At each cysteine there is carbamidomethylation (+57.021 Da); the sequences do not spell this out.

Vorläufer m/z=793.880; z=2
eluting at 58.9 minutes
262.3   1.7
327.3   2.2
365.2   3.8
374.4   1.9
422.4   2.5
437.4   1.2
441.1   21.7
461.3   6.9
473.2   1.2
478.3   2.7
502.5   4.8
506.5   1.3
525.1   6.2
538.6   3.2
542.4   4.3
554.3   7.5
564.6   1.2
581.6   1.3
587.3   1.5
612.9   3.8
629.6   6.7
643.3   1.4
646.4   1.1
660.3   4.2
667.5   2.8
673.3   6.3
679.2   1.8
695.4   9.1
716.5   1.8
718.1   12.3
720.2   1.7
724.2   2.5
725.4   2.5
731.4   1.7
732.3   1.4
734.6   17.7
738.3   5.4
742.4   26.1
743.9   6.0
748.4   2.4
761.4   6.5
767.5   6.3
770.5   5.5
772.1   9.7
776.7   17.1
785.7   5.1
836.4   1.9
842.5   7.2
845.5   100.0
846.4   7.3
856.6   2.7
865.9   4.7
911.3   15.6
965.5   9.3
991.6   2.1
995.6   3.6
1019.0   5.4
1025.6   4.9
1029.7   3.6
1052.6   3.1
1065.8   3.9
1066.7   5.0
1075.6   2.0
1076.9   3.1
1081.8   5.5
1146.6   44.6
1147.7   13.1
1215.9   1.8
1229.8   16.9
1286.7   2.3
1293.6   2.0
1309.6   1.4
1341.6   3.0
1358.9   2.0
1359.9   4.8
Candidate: NYYPGFPQVYEPL (prob. 0.99)
Modifications: none
Chemical formula: C78H103N15O21
Theoretical neutral mass: 1585.7453 Da
Bonds covered: 5 of 12
Source protein: Inosineuridine preferring nucleoside hydrolase family protein (ACA1_101060, L8GG65)
Taxon: Acanthamoeba castellanii
Measured neutral mass: 1585.745 Da
Cleavage: one end was not made by the enzyme
Ions assigned: y6 (748.4), y7 +P (845.5), y10 +PGF (1146.6), b3 +NYY (441.1), b6 +PGF (742.4), b9 +PQV (1066.7), b10 +Y (1229.8), b11-NH3 (1341.6), y7 isotope (846.4), y10 isotope (1147.7)

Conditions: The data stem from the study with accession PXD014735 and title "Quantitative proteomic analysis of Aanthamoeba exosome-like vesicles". The sample originates from Acanthamoeba castellanii. Experimental condition: strain: ATCC 30010; material: extracellular vesicles from culture supernatant; medium: PYG medium (proteose peptone yeast extract glucose); extract: exosome-like vesicle protein, trypsin digest, desalted. The sample was digested using trypsin. The fragmentation method was CID, and the measurements were made on LTQ Orbitrap. MS2 resolution: low (0.5 m/z tolerance).